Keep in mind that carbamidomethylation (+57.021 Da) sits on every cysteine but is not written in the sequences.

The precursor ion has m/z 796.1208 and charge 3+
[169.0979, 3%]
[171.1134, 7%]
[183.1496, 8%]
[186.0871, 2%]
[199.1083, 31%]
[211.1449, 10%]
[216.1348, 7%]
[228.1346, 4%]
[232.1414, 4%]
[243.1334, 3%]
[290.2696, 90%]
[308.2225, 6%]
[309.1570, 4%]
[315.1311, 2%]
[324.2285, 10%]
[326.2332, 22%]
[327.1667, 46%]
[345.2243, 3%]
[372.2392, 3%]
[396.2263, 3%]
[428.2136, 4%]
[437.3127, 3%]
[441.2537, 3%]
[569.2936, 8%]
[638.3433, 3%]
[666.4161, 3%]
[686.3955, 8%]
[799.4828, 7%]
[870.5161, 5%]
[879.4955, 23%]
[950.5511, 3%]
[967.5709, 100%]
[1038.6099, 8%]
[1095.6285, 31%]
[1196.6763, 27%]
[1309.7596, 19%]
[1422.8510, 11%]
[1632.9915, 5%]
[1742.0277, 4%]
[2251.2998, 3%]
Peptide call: (fo)-AVQIEGQPIILTGAPALNNLLGR
Assignment confidence: probable, 85%
Alternative assignments: another sequence or form, outside chance, 15%
PTMs: formylation on the N-terminus; Chemical formula: C106H180N30O32; Bond coverage: 15 of 22; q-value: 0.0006; Taxon: Sordaria macrospora; Order taken from the database: A1-V2, I4-E5, G6-Q7, P8-I9, N18-L20, G22-R23
Matched peaks:
[169.0979, 3%] "internal AP"
[171.1134, 7%] "a2"
[183.1496, 8%] "internal PI-CO"
[186.0871, 2%] "internal GQ"
[199.1083, 31%] "b2"
[211.1449, 10%] "internal PI"
[216.1348, 7%] "unassigned"
[228.1346, 4%] "internal VQ"
[232.1414, 4%] "y2"
[243.1334, 3%] "internal IE"
[290.2696, 90%] "unassigned"
[308.2225, 6%] "unassigned"
[309.1570, 4%] "b3-H2O"
[315.1311, 2%] "internal EGQ"
[324.2285, 10%] "internal PII"
[326.2332, 22%] "unassigned"
[327.1667, 46%] "b3"
[345.2243, 3%] "y3"
[372.2392, 3%] "unassigned"
[396.2263, 3%] "internal GQPI"
[428.2136, 4%] "internal QIEG"
[437.3127, 3%] "internal PIIL"
[441.2537, 3%] "unassigned"
[569.2936, 8%] "b5"
[638.3433, 3%] "unassigned"
[666.4161, 3%] "unassigned"
[686.3955, 8%] "y6"
[799.4828, 7%] "y7"
[870.5161, 5%] "y8"
[879.4955, 23%] "unassigned"
[950.5511, 3%] "y9-NH3"
[967.5709, 100%] "y9"
[1038.6099, 8%] "y10"
[1095.6285, 31%] "y11"
[1196.6763, 27%] "y12"
[1309.7596, 19%] "y13"
[1422.8510, 11%] "y14"
[1632.9915, 5%] "y16"
[1742.0277, 4%] "unassigned"
[2251.2998, 3%] "unassigned"

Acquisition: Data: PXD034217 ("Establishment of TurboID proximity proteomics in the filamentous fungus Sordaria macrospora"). The sample analysed here came from Sordaria macrospora. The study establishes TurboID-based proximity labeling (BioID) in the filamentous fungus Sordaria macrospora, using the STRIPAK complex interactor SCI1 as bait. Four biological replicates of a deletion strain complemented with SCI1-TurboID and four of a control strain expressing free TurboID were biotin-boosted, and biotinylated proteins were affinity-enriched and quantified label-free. Experimental condition: material: mycelium; medium: Sordaria Westergaard's medium with 50 nM biotin and 40 mg/L arginine; time: 4 days growth; treatment: biotin boost 10 µM, 30 min; extract: biotin affinity purification (Strep-Tactin). The sample was digested using trypsin. The instrument was Q Exactive HF. The software merged each recognised isotope cluster into one peak at charge 1.